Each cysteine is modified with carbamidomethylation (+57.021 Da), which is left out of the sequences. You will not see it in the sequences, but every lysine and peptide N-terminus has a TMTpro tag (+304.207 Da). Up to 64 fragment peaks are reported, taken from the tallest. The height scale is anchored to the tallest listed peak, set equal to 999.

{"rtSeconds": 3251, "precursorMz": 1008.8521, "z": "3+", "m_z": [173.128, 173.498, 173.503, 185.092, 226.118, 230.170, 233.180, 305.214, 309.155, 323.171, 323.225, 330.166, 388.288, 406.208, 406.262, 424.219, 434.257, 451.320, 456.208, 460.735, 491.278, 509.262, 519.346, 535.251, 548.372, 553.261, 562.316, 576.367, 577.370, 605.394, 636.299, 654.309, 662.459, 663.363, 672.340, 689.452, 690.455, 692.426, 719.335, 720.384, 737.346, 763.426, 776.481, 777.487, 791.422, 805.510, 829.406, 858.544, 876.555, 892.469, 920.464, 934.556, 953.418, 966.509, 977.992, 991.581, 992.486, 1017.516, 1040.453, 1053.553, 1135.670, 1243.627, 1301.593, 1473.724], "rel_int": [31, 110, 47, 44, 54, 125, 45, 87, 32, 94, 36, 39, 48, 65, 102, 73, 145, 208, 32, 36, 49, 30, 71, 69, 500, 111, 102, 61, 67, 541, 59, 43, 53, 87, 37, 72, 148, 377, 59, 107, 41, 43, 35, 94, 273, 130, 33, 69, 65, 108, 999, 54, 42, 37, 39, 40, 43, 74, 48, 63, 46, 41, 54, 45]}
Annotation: {"451.320": "y1 +K", "548.372": "y2 +P", "605.394": "y3 +G", "692.426": "y4 +S", "805.510": "y5 +L", "934.556": "y6 +E", "434.257": "b1 +E", "491.278": "b2 +G", "562.316": "b3 +A", "663.363": "b4 +T", "720.384": "b5 +G", "791.422": "b6 +A", "920.464": "b7 +E", "1017.516": "b8 +P", "406.262": "a1", "763.426": "a6", "892.469": "a7", "226.118": "PQ internal", "323.171": "PPQ internal", "330.166": "ESL internal", "424.219": "PPQT internal", "456.208": "PQTE internal", "553.261": "PPQTE internal", "654.309": "PPQTET internal", "305.214": "whole tag"}
Top candidate: EGATGAEPPQTETTSESLELSGPK
ID confidence: secure, 99%
Alternative assignments: -
Error: -2.9 ppm
Share of listed intensity explained: 67%
Bonds covered: 14 of 23
Observed mass: 3023.534 Da
Order not shown by the fragments: P9-L18

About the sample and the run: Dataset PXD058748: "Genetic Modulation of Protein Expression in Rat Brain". The sample was prepared from Rattus norvegicus. The sample: material: whole brain. Proteolysis was carried out with trypsin. The instrument was Orbitrap Fusion, and the fragmentation method was HCD.